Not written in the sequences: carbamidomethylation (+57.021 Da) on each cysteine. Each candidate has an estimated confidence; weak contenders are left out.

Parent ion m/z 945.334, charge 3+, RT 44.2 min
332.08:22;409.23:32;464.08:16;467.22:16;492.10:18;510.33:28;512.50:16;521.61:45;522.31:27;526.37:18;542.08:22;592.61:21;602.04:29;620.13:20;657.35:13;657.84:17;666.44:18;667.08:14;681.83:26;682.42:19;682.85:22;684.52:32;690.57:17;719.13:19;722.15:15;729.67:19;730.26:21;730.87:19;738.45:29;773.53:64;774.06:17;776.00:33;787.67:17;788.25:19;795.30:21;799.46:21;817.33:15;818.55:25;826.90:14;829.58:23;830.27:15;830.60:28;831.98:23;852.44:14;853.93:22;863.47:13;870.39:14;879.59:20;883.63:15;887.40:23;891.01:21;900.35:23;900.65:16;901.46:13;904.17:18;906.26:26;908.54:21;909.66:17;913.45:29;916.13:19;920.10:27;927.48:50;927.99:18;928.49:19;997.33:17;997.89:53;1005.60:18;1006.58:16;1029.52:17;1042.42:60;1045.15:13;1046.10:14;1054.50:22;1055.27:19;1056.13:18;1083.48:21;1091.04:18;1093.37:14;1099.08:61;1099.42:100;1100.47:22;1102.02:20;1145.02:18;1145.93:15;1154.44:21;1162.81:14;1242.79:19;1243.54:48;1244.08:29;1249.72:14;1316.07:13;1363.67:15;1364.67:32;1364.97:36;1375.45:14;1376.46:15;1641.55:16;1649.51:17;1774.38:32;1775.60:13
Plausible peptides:
1) EGYCQSDSDSMDEQCPGACEEHSR, almost certain
Modified residues: only the fixed ones | Calculated mass: 2832.9956 Da | Intensity explained: 21% | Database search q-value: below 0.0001 | Protein match: Glycosyltransferase 61 catalytic domain-containing protein (AB1Y20_013201, A0AB34INL0) | Organism: Prymnesium parvum | Residues whose order the peaks leave open: E1-G2, Y3-C4, S6-D7, D9-M11, E13-Q14, C15-A18, E20-R24
Marked peaks:
y6(2+) 409.23
b4 or y4-18 510.33
y10(2+) 602.04
y5 657.35
y12(2+) 730.26
y20(3+) 776.00
y13(2+) 788.25
y6-18 799.46
y6 817.33
y22(3+) 883.63
b8 927.48
y17(2+) 997.89
y9 or b9 1042.42
y19(2+) 1099.08
b12 1375.45
b12 isotope 1376.46

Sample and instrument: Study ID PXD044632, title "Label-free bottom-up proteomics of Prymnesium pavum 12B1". Taxon: Prymnesium parvum. Conditions of this sample: strain: 12B1; material: lyophilized cell pellet; extract: tryptic peptides (urea/SDS lysate). Proteins were subjected to digestion with trypsin. The fragmentation method was CID, and the measurements were made on Orbitrap Fusion. The fragment scans are low resolution (about ±0.5 m/z).